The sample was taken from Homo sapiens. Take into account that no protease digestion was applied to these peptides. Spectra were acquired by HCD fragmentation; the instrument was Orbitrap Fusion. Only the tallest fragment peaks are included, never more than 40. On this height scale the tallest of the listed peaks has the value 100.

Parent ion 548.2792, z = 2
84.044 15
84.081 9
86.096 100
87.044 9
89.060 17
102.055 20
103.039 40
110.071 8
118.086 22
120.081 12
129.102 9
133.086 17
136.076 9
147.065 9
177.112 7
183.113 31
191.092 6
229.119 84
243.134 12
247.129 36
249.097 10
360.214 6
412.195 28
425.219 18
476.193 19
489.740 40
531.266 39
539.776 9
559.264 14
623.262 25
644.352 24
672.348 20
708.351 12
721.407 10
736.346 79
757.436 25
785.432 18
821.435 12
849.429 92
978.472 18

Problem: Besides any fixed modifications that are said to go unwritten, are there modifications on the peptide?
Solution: Yes. Modification list: oxidation on M2.

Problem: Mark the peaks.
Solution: 118.086: y1, 247.129: y2, 360.214: y3, 476.193: b4, 623.262: b5, 736.346: b6, 849.429: b7, 425.219: b7^2, 978.472: b8, 489.740: b8^2, 229.119: y2-18, 412.195: b4-64, 559.264: b5-64, 672.348: b6-64, 785.432: b7-64, 708.351: a6, 821.435: a7, 243.134: internal-IE, 84.044: imm. E-18, 86.096: imm. L/I, 102.055: imm. E, 120.081: imm. F

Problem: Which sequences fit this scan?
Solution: RM(ox)GDFLIEV
Est. probability: 99%

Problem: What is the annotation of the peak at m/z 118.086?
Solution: Assignment for m/z 118.086: y1, i.e. the last residue (V), charge 1+.

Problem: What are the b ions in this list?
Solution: b4, b5, b6, b7 and b8.